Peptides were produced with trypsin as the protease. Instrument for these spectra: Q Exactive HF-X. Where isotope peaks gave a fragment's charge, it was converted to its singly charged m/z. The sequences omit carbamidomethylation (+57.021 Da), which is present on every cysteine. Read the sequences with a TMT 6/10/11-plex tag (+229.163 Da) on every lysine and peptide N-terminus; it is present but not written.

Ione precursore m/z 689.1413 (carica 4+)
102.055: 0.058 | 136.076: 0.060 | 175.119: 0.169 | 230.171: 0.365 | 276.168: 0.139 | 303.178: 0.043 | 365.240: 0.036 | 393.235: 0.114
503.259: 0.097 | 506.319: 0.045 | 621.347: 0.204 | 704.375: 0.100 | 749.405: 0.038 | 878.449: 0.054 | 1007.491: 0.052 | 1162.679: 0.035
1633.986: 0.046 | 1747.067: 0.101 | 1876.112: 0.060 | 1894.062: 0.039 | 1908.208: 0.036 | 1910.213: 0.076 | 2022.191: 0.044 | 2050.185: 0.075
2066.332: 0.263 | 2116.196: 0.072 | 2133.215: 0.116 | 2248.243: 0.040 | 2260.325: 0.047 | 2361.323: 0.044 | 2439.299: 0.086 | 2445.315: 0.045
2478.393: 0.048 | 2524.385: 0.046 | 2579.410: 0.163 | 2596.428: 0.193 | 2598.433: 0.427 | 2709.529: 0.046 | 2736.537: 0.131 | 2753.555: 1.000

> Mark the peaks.
y1 +R = 175.119 | y2 +T = 276.168 | y5 +PIW[Dioxidation] = 704.375 | y7 +TK = 1162.679 | y9 +NK = 1633.986 | y10 +L = 1747.067 | y11 +E = 1876.112 | y13 +QE = 2133.215 | y14 +D = 2248.243 | y15 +I = 2361.323 | b1 +Y = 393.235 | b2 +I = 506.319 | b3 +D = 621.347 | b4 +Q = 749.405 | b5 +E = 878.449 | b6 +E = 1007.491 | b11 = 2050.185 | b13 +PI = 2260.325 | b14 +W[Dioxidation] = 2478.393 | y13-NH3 = 2116.196 | a1 = 365.240 | a11 = 2022.191 | p = 2753.555 | imm. E = 102.055 | imm. Y = 136.076 | cleaved tag = 230.171

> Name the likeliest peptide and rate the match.
YIDQEELNKTKPIW[Dioxidation]TR (85%)

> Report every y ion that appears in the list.
y1, y2, y5, y7, y9, y10, y11, y13, y14 and y15.

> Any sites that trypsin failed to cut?
It contains 1, located after K9.

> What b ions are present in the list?
b1, b2, b3, b4, b5, b6, b11, b13 and b14.